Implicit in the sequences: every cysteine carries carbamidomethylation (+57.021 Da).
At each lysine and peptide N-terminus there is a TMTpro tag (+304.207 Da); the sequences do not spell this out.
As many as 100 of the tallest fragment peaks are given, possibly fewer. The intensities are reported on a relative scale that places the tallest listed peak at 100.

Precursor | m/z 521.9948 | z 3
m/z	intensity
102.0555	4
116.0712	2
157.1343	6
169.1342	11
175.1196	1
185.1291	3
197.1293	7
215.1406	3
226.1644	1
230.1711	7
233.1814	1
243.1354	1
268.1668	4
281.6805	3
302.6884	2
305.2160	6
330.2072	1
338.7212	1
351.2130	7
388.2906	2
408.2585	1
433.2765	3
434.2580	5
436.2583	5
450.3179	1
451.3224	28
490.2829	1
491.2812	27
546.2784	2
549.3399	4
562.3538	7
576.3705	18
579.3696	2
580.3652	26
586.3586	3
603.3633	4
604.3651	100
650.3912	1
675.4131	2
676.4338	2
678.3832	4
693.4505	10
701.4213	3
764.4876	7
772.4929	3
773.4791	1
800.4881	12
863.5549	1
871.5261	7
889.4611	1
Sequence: EGLPVALEK - 99%
Modified residues: only the fixed ones; Chemical formula: C59[13C]14H124N12[15N]4O20; Precursor mass error: +6.2 ppm; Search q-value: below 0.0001; Protein: RNA transcription, translation and transport factor protein (RTRAF, Q9CQE8); Organism: Mus musculus
Annotation:
b3	604.3651
y1	451.3224
b2	491.2812
y2	580.3652
a3	576.3705
b5	800.4881
internal PV-CO	169.1342
y3	693.4505
y4	764.4876
internal PV	197.1293
y2-H2O	562.3538
b6	871.5261
tag ion	305.2160
internal AL-CO	157.1343
b1	434.2580
E immonium	102.0555
internal GLP	268.1668
a5	772.4929
y2-H2O++	281.6805
b4	701.4213
internal AL	185.1291
internal LE-CO	215.1406
b3-H2O	586.3586
y5	863.5549
internal LE	243.1354
y1++	226.1644

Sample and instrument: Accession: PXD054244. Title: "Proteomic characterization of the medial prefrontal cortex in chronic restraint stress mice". The sample was obtained from Mus musculus. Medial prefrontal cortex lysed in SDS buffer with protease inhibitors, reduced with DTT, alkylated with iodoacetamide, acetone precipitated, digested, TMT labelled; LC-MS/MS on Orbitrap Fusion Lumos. Experimental condition: material: medial prefrontal cortex. Digestion enzyme: trypsin. The data come from Orbitrap Fusion Lumos.